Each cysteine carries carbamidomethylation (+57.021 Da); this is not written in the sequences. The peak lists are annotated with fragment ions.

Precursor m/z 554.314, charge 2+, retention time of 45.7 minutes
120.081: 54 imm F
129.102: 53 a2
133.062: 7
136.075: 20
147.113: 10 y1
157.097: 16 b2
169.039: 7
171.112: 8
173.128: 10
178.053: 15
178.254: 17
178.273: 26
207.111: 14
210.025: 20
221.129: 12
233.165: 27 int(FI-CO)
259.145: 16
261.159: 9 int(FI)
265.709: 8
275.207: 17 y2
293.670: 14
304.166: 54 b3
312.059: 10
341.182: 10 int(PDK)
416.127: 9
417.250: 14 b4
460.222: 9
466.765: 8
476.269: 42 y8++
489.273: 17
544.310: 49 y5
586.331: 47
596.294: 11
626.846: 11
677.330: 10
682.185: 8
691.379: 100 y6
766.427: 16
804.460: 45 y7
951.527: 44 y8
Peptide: GVFIFGPDKK (confident)
Backbone bonds with an ion: 6 of 9
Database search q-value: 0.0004
From protein: Peroxiredoxin-6 (Prdx6b, Q8BG37)
Position in protein: 133-142
Taxon: Mus musculus
Precursor neutral mass: 1106.613 Da
Order not fixed by the main ion series: G1-V2, G6-D8

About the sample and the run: The sample derives from Mus musculus. Experimental condition: material: testis; time: adult; extract: 80S ribosome (monosome) proteins. Proteolysis: trypsin. The peptide ions were fragmented by HCD; the mass spectrometer was Orbitrap Fusion Lumos.